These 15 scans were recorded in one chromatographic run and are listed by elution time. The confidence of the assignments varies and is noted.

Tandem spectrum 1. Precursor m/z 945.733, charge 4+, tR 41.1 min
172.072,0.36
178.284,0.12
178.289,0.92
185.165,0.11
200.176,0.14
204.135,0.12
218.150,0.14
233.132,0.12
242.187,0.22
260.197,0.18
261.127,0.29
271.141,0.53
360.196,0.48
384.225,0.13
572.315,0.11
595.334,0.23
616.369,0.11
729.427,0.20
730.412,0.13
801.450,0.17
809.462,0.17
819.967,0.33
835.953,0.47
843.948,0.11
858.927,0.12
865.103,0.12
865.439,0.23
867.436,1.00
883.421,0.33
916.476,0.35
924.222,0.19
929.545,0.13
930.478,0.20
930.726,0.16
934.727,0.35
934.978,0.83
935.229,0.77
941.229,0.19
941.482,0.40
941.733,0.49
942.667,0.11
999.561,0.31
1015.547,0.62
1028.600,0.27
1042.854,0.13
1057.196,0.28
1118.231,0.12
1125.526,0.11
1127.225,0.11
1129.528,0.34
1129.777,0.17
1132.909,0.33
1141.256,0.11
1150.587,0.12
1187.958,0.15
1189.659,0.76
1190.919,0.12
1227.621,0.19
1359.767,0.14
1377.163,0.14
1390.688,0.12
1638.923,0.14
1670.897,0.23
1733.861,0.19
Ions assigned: y2 +LK at 260.197 | y9 at 1028.600 | y29^3 at 1057.196 | y31^3 +NL at 1132.909 | b2 +GN at 172.072 | b3 +V at 271.141 | b4 +I at 384.225 | y2-H2O at 242.187 | prec-H2O^4 at 941.229 | prec-NH3^4 at 941.482 | prec-NH3^4 isotope at 941.733
Suggested sequence: GNVINLSLGFSHPVDHQLPAGITAEC[Carbamidomethyl]PTQTEIVLK and an aluminium ion in place of three protons (+23.958 Da), position not fixed by the fragments 40%; or something else 60%

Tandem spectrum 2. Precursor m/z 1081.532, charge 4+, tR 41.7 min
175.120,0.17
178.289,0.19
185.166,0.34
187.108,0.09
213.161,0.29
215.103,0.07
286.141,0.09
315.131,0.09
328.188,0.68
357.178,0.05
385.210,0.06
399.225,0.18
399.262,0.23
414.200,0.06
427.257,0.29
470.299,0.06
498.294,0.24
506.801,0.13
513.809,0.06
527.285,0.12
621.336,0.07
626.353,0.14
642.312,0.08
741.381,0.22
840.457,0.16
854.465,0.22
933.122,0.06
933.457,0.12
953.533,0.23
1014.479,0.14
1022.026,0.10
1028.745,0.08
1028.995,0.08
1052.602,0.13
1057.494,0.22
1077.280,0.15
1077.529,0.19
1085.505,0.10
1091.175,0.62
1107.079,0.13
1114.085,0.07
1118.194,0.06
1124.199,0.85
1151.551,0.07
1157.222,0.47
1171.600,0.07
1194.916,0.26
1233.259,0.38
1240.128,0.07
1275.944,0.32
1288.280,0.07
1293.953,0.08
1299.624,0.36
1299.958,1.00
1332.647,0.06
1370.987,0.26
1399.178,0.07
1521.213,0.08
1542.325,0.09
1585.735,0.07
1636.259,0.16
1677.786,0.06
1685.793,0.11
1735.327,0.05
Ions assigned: none
Suggested sequence: unknown

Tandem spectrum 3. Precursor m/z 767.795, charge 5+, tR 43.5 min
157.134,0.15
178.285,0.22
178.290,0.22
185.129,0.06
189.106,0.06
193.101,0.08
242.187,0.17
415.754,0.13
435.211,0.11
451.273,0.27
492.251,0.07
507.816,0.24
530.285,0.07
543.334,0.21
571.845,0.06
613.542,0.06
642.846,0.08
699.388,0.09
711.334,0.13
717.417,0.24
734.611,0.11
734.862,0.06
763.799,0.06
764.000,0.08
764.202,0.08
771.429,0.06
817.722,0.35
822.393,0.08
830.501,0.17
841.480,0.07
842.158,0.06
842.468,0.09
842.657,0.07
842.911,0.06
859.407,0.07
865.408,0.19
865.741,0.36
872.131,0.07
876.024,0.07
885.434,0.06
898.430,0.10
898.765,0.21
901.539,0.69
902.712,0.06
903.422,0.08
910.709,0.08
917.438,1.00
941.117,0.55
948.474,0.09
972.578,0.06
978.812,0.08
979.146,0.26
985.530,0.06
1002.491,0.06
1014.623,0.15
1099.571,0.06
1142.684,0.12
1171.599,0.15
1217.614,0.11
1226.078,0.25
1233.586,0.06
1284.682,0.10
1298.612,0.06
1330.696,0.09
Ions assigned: y4 at 530.285 | y6 +QL at 771.429 | y7 +A at 842.468 | y8 +E[Methyl] at 985.530 | y9 +N at 1099.571 | y15^2 at 903.422 | y20^2 at 1226.078 | y20^3 at 817.722 | y21^3 +E[Methyl] at 865.408 | y22^3 +V at 898.430 | y23^3 +G at 917.438 | y24^3 +A at 941.117 | y25^3 +I at 978.812 | y26^3 +A at 1002.491 | b7 at 717.417 | b8 +L at 830.501 | b8^2 at 415.754 | b9 +A at 901.539 | b9^2 at 451.273 | b10 +I at 1014.623 | b10^2 at 507.816 | b11^2 +A at 543.334 | b12 +G at 1142.684 | b12^2 at 571.845 | internal LA-CO at 157.134 | internal LA at 185.129 | y21^3 isotope at 865.741 | y22^3 isotope at 898.765 | y25^3 isotope at 979.146
Suggested sequence: KTSSLSILAIAGVE[Methyl]PYQEKPGEEYMNE[Methyl]AQLAHFR 35%; or something else 65%

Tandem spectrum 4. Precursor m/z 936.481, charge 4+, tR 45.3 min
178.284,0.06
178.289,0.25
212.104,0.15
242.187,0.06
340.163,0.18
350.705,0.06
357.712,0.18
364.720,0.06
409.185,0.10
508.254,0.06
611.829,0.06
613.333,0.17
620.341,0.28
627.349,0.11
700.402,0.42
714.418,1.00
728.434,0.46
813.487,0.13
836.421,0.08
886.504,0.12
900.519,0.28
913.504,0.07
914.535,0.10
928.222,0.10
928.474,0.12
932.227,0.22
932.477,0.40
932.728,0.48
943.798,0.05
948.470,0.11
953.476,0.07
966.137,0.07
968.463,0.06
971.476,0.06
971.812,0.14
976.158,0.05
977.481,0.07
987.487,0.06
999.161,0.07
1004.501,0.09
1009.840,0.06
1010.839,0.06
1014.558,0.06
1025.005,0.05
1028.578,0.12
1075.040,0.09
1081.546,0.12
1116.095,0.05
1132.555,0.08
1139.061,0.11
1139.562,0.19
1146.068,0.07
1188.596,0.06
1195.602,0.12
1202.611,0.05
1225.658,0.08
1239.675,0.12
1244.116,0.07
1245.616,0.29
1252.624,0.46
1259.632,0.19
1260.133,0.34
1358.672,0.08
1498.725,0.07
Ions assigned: none
Suggested sequence: no confident match

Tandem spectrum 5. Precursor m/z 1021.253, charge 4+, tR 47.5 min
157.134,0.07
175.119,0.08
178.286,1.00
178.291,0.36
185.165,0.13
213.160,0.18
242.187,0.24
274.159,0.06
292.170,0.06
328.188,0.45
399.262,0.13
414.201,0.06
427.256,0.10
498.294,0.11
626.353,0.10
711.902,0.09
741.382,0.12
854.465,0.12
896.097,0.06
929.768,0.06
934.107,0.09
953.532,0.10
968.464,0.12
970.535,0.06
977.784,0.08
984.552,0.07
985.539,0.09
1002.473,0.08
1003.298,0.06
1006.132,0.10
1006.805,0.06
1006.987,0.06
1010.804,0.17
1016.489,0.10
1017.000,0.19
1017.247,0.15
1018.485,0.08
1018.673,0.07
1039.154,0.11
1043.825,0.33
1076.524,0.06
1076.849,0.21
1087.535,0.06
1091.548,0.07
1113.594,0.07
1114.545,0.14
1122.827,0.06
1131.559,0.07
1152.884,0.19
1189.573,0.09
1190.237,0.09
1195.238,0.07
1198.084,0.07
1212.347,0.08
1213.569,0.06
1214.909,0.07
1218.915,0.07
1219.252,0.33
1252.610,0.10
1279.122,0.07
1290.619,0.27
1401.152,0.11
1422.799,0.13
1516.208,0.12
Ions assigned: none
Suggested sequence: not identified

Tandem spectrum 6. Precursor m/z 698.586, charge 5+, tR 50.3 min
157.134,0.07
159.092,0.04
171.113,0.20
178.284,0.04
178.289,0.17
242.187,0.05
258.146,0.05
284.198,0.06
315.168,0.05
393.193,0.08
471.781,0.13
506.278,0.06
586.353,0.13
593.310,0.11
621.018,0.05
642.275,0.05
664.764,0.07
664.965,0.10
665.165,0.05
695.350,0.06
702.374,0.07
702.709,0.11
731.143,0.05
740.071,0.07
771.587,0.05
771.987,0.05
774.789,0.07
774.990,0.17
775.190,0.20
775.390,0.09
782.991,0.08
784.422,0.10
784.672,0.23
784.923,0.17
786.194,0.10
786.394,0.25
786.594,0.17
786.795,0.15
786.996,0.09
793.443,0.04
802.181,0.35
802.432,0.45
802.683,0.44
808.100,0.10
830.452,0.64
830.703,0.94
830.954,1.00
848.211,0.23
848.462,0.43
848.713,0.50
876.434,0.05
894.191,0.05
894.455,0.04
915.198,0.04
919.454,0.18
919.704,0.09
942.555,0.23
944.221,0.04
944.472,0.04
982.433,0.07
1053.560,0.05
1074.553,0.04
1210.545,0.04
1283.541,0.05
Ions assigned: y8 at 942.555 | y8^2 at 471.781 | y10^2 +TK at 586.353 | y14^2 at 793.443 | y16^3 +FK at 621.018 | y18^3 +ED at 702.374 | y19^3 +I at 740.071 | y21^3 +GF at 808.100 | b2 +VA at 171.113 | b3 +I at 284.198 | y2-H2O at 242.187 | y14-NH3^2 at 784.923 | y18^3 isotope at 702.709
Suggested sequence: VAIANVLKEEGFIEDFKVE[Methyl]GDTKPELELTLK 20%; or VAIANVLKEEGFIEDFKVEGD[Methyl]TKPELELTLK 10%; or something else 70%
The site of the modification is ambiguous.

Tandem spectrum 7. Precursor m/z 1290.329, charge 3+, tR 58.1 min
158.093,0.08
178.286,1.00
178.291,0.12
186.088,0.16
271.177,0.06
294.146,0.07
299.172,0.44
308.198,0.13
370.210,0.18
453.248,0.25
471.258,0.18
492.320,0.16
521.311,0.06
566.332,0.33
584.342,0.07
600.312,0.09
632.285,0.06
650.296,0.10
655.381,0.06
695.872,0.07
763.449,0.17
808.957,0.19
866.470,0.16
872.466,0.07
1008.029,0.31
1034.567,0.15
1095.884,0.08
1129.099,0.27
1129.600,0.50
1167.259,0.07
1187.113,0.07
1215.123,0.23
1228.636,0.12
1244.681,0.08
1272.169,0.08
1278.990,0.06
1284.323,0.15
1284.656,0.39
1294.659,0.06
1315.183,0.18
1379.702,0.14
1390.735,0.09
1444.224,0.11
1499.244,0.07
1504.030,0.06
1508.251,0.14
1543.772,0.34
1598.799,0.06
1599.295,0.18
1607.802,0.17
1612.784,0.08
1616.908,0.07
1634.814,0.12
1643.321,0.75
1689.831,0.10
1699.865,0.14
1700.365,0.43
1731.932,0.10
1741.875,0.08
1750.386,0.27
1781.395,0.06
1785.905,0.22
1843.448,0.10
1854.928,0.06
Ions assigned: none
Suggested sequence: none found

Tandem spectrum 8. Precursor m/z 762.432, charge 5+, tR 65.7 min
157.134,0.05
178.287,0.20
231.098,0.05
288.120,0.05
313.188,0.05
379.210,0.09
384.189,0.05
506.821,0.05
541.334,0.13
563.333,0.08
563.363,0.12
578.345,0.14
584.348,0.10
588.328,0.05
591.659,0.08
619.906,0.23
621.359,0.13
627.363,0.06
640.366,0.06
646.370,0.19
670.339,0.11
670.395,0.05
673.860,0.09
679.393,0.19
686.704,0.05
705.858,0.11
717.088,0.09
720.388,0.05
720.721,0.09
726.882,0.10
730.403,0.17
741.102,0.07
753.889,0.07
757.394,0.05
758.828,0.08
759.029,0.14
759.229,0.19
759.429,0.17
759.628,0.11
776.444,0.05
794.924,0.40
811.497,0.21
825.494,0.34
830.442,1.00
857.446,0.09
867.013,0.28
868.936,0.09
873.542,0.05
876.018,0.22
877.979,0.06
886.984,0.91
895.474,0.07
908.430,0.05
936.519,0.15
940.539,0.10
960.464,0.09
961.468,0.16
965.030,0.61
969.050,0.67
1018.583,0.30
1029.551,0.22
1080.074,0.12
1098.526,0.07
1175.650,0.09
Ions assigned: y6 at 776.444 | y11^2 at 673.860 | y12^2 +I at 730.403 | y13^2 +E at 794.924 | y14^2 +A at 830.442 | y15^2 +L at 886.984 | y15^3 at 591.659 | y16^2 +V at 936.519 | y17^2 +G at 965.030 | y18^2 +E at 1029.551 | y18^3 at 686.704 | y19^2 +T at 1080.074 | y19^3 at 720.388 | y24^3 at 857.446 | b4 at 379.210 | b10^2 at 506.821 | b11^2 +L at 563.363 | b12^2 +L at 619.906 | b17^2 at 825.494 | b18^2 +T at 876.018 | b18^3 at 584.348 | b19^2 +E at 940.539 | b19^3 at 627.363 | b20^2 +G at 969.050 | b20^3 at 646.370 | b21^3 +V at 679.393 | b22^3 +L at 717.088 | y15-H2O^2 at 877.979 | b18-H2O^2 at 867.013 | prec-H2O^5 at 758.828 | prec-NH3^5 at 759.029 | internal TE at 231.098 | internal TEG at 288.120 | internal QAL at 313.188 | y19^3 isotope at 720.721 | prec-NH3^5 isotope at 759.229 | prec-NH3^5 2nd isotope at 759.429 | prec-NH3^5 3rd isotope at 759.628
Suggested sequence: GLAHPLKPVVLLGSN[Ammonia-loss]GLTEGVLAEIEQALEHHELIK 35%; or something else 65%

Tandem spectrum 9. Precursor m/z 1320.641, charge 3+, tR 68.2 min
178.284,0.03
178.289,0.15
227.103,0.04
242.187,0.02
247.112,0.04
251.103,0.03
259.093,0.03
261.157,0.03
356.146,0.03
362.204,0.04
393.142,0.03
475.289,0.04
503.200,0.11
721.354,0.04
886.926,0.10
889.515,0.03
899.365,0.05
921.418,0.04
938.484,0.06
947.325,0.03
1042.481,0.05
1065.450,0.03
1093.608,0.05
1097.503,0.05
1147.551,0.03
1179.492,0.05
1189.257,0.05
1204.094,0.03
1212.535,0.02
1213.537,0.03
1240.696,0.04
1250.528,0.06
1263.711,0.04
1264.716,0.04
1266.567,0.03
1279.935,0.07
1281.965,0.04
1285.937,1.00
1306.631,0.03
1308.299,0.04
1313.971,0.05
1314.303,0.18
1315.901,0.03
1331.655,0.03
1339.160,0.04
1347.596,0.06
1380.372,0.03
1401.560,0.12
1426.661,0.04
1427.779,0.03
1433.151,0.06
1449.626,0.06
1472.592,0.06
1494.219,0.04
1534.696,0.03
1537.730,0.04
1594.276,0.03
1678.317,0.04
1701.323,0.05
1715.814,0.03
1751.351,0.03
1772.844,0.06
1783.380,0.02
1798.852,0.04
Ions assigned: y8 at 938.484 | y25^2 at 1494.219 | y26^2 +S at 1537.730 | y27^2 +I at 1594.276 | y29^2 +VD at 1701.323 | b12 at 1331.655 | y22-NH3^2 at 1306.631
Suggested sequence: VTC[Carbamidomethyl]VVVDISKDDPEVQFSWFVDDVE[Methyl]VHTAQTQPR 10%; or VTC[Carbamidomethyl]VVVDISKDDPE[Methyl]VQFSWFVDDVEVHTAQTQPR 10%; or VTC[Carbamidomethyl]VVVDISKDDPEVQFSWFVD[Methyl]DVEVHTAQTQPR 5%; or VTC[Carbamidomethyl]VVVDISKDDPEVQFSWFVDD[Methyl]VEVHTAQTQPR 5%; or something else 70%
The site of the modification is ambiguous.

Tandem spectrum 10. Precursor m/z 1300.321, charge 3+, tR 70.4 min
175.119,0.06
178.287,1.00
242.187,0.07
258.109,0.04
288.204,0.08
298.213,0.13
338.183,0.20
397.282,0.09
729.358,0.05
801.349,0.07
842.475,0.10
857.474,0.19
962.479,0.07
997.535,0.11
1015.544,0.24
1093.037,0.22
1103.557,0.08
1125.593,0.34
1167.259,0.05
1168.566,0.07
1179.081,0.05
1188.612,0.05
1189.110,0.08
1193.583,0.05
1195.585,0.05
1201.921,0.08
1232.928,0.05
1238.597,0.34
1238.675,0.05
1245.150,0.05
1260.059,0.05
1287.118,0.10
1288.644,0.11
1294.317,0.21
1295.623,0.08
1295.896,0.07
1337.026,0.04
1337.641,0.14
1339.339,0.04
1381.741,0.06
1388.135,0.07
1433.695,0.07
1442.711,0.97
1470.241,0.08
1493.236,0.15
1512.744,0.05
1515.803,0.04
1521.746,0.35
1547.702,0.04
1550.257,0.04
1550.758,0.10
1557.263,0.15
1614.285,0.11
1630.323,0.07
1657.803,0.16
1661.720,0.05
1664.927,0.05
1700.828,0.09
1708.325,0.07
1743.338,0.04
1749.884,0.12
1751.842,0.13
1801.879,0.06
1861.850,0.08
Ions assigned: y1 +R at 175.119 | y2 +Y at 338.183 | y5 +YID at 729.358 | y12 at 1661.720 | y14 +TV at 1861.850 | y17^2 +PLL at 1093.037 | y19^2 +AT at 1179.081 | y21^2 +TD at 1287.118 | y22^2 +T at 1337.641 | y24^2 +PL at 1442.711 | y25^2 +T at 1493.236 | y26^2 +G at 1521.746 | y27^2 +A at 1557.263 | y28^2 +N at 1614.285 | y29^2 +S at 1657.803 | y30^2 +T at 1708.325 | y31^2 +S at 1751.842 | b3 +LAI at 298.213 | b4 +V at 397.282 | b9 at 857.474 | b11 +GT at 1015.544 | y24-H2O^2 at 1433.695 | y26-H2O^2 at 1512.744 | y31-NH3^2 at 1743.338 | b11-H2O at 997.535 | prec-H2O^3 at 1294.317
Suggested sequence: LAIVSTSNAGTPLTTDATPLLTVDVW[Dioxidation]EHAYYIDYR 80%; or something else 20%

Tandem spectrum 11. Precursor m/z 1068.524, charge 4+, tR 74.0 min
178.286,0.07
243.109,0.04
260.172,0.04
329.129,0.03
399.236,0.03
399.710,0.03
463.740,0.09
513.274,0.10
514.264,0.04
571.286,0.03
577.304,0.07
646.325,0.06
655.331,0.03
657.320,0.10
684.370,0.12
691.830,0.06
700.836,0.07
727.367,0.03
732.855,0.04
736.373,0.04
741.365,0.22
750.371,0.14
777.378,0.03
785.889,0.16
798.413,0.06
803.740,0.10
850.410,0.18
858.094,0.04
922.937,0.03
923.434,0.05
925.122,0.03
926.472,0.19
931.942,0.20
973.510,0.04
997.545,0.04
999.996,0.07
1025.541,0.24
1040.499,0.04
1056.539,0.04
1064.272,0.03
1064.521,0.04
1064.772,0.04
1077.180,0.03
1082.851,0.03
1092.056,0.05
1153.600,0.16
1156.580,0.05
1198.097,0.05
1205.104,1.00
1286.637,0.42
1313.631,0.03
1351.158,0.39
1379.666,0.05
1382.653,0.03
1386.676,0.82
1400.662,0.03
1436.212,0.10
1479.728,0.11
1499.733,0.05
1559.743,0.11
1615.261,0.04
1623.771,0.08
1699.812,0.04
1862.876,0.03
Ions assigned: y8 at 973.510 | y11 +QYD at 1379.666 | y16^2 at 999.996 | y17^2 +I at 1056.539 | y18^2 +A at 1092.056 | y19^2 +E at 1156.580 | y20^2 +P at 1205.104 | y20^3 at 803.740 | y21^2 +Y at 1286.637 | y21^3 at 858.094 | y22^2 +E at 1351.158 | y23^2 +A at 1386.676 | y24^2 +V at 1436.212 | y25^2 +S at 1479.728 | y26^2 +C[Carbamidomethyl] at 1559.743 | y27^2 +Q at 1623.771 | y27^3 at 1082.851 | b3 +RIE at 399.236 | b4 +D at 514.264 | b5 +G at 571.286 | b6 +I at 684.370 | b7 +N at 798.413 | b7^2 at 399.710 | b8 +Q at 926.472 | b8^2 at 463.740 | b9 +V at 1025.541 | b9^2 at 513.274 | b10 +Q at 1153.600 | b10^2 at 577.304 | b11 +C[Carbamidomethyl] at 1313.631 | b11^2 at 657.320 | b12 +S at 1400.662 | b12^2 at 700.836 | b13 +V at 1499.733 | b13^2 at 750.371 | b14^2 +A at 785.889 | b15 +E at 1699.812 | b15^2 at 850.410 | b16 +Y at 1862.876 | b16^2 at 931.942 | y27-NH3^2 at 1615.261 | b12-H2O at 1382.653 | b12-H2O^2 at 691.830 | b13-H2O^2 at 741.365 | b14-NH3^2 at 777.378 | b16-H2O^2 at 922.937 | b16-NH3^2 at 923.434 | a9 at 997.545 | prec-NH3^4 at 1064.272 | internal NQ at 243.109 | prec-NH3^4 isotope at 1064.521 | prec-NH3^4 2nd isotope at 1064.772
Suggested sequence: RIEDGINQVQC[Carbamidomethyl]SVAEYPEAITYLLEQYDRVE[Methyl]AEEAR 20%; or RIEDGINQVQC[Carbamidomethyl]SVAEYPEAITYLLEQYDRVEAE[Methyl]EAR 20%; or RIEDGINQVQC[Carbamidomethyl]SVAEYPEAITYLLEQYDRVEAEE[Methyl]AR 20%; or RIEDGINQVQC[Carbamidomethyl]SVAEYPEAITYLLEQYDR[Methyl]VEAEEAR 10%; or something else 30%
The site of the modification is ambiguous.

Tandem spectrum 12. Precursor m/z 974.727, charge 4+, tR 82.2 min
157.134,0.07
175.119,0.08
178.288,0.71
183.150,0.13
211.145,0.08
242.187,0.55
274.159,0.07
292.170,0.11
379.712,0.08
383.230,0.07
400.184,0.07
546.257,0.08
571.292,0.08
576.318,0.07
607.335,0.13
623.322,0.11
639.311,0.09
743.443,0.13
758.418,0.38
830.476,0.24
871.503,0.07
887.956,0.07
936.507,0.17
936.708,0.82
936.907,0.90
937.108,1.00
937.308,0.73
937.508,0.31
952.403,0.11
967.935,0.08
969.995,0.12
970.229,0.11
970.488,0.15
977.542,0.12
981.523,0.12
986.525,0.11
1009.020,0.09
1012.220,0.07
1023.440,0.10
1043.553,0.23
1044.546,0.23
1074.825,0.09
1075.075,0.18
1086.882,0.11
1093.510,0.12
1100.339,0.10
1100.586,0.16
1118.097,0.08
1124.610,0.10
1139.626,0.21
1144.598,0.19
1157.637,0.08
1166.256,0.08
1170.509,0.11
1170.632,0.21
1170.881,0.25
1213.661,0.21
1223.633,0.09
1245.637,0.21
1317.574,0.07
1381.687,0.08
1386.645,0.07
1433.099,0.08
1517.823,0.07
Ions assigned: y1 +R at 175.119 | y7 at 743.443 | y8 +S at 830.476 | y9 +F at 977.542 | y10 +F at 1124.610 | b22^2 at 1093.510 | b27^2 at 1386.645 | a2 at 157.134 | prec-H2O^4 at 970.229 | prec-H2O^4 isotope at 970.488
Suggested sequence: ALAMGGIFGGEHSGVN[Deamidated]DETQNVLLEC[Carbamidomethyl]AFFSPLSITGR 20%; or ALAMGGIFGGEHSGVNDETQN[Deamidated]VLLEC[Carbamidomethyl]AFFSPLSITGR 15%; or ALAMGGIFGGEHSGVNDETQNVLLEC[Carbamidomethyl]AFFSPLSITGR picked at isotope +1 10%; or ALAMGGIFGGEHSGVNDETQ[Deamidated]NVLLEC[Carbamidomethyl]AFFSPLSITGR 5%; or something else 50%

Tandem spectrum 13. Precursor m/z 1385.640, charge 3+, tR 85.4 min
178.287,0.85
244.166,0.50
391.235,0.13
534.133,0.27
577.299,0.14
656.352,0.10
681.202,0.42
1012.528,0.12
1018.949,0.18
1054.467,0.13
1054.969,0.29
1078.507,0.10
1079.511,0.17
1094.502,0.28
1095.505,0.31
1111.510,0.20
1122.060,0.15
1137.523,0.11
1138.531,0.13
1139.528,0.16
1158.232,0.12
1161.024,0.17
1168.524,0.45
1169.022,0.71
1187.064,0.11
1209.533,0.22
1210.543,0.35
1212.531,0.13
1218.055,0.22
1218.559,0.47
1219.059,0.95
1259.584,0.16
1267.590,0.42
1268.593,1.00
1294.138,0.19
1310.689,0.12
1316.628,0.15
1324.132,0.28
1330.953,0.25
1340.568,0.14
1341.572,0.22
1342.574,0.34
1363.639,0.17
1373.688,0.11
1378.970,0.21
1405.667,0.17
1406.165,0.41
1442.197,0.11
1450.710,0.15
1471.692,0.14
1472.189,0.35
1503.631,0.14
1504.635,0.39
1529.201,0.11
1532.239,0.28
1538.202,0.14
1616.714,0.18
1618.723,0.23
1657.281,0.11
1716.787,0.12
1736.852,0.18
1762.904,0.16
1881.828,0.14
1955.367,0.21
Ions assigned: y9 at 1012.528 | y12 +ANI at 1310.689 | y20^2 at 1122.060 | y24^2 at 1294.138 | y28^2 at 1450.710 | y29^2 +Y at 1532.239 | y28-NH3^2 at 1442.197
Suggested sequence: C[Carbamidomethyl]MDQFPVDVYQGGAGTSVNM[Oxidation]NTN[Deamidated]EVLANIGLELMGHQK 20%; or C[Carbamidomethyl]MDQFPVDVYQGGAGTSVNM[Oxidation]N[Deamidated]TNEVLANIGLELMGHQK 20%; or C[Carbamidomethyl]MDQFPVDVYQGGAGTSVN[Deamidated]M[Oxidation]NTNEVLANIGLELMGHQK 15%; or something else 45%
The site of the modification is ambiguous.

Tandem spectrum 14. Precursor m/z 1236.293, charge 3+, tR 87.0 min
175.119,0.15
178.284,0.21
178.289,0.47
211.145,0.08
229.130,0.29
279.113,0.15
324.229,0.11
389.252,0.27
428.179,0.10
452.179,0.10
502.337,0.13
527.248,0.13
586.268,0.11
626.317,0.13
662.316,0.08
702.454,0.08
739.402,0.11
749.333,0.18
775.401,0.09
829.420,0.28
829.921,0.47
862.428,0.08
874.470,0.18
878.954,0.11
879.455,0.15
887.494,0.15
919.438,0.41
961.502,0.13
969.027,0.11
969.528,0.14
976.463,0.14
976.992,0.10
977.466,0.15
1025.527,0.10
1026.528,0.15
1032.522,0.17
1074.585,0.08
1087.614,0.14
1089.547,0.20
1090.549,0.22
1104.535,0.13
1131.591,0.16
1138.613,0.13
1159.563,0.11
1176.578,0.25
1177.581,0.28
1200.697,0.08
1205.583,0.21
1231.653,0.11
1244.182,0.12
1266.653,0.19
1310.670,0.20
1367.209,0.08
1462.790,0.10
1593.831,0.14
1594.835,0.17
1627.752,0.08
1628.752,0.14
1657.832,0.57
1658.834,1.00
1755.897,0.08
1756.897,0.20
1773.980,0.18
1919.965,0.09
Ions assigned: y1 +R at 175.119 | y4 +YM[Oxidation]T at 586.268 | y7 +GLY at 919.438 | y8 +L at 1032.522 | y9 +V at 1131.591 | y14 at 1657.832 | y14^2 at 829.420 | y15 +V at 1756.897 | y15^2 at 878.954 | b7 at 749.333 | b9 +NI at 976.463 | b10 +L at 1089.547 | b11 +S at 1176.578 | b16 at 1627.752 | y14-CH4SO at 1593.831 | b11-NH3 at 1159.563 | internal PII at 324.229 | internal PSQD at 428.179 | internal PAN[Ammonia-loss]GE at 452.179 | internal PSQDV at 527.248 | internal PSQDVV at 626.317 | y14^2 isotope at 829.921 | y15^2 isotope at 879.455 | b9 isotope at 977.466 | b10 isotope at 1090.549 | b11 isotope at 1177.581 | y14-CH4SO isotope at 1594.835 | b16 isotope at 1628.752 | y14 isotope at 1658.834
Suggested sequence: ALMMSTNNILSPAN[Ammonia-loss]GEPIIVPSQDVVLGLYYM[Oxidation]TR 35%; or something else 65%

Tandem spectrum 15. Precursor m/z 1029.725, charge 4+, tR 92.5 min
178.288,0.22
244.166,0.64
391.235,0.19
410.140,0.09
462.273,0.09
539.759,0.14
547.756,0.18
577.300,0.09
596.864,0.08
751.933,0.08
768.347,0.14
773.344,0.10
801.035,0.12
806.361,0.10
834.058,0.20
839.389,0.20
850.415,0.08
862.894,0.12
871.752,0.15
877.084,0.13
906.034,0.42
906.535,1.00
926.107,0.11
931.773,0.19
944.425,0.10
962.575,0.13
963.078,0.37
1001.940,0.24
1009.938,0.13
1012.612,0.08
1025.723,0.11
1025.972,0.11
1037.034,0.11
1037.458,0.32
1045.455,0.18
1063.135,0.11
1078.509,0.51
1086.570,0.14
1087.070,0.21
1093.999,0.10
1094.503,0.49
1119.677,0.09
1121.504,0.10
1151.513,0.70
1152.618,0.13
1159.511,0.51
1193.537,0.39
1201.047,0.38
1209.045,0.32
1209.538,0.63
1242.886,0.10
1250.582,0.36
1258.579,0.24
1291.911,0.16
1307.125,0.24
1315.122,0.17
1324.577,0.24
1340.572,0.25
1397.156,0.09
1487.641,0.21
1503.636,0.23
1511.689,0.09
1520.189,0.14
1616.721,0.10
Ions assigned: y2 +PK at 244.166 | y3 +F at 391.235 | y4 +A at 462.273 | y5 +D at 577.300 | y7 +C[Carbamidomethyl]L at 850.415 | y9 +PM[Oxidation] at 1094.503 | y9^2 at 547.756 | y10 +D at 1209.538 | y11 +M at 1340.572 | y12 +Y at 1503.636 | y13 +L at 1616.721 | b10 at 1121.504 | b15^2 at 862.894 | b16^2 +Y at 944.425 | b17^2 +D at 1001.940 | b18^2 +A at 1037.458 | b19^2 +L at 1093.999 | b20^2 +D at 1151.513 | b21^2 +V at 1201.047 | b21^3 at 801.035 | b22^2 +V at 1250.582 | b22^3 at 834.058 | b23^2 +L at 1307.125 | b23^3 at 871.752 | b24^3 +Y at 926.107 | b26^2 +MD at 1511.689 | internal YMD at 410.140
Suggested sequence: TYLN[Ammonia-loss]GDHVTHPDFMLYDALDVVLYMDPM[Oxidation]C[Carbamidomethyl]LDAFPK 30%; or TYLN[Ammonia-loss]GDHVTHPDFMLYDALDVVLYM[Oxidation]DPMC[Carbamidomethyl]LDAFPK 5%; or something else 65%
The site of the modification is ambiguous.

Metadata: The specimen is from Escherichia coli. Whole-cell cross-linking of E. coli, RpoB pull-down, digestion, peptide size-exclusion chromatography fractionation; LC-MS/MS on Orbitrap Fusion Lumos. Experimental condition: fraction: peptide SEC fraction 5. Protease for the digest: trypsin. MS instrument: Orbitrap Fusion Lumos | fragmentation: HCD.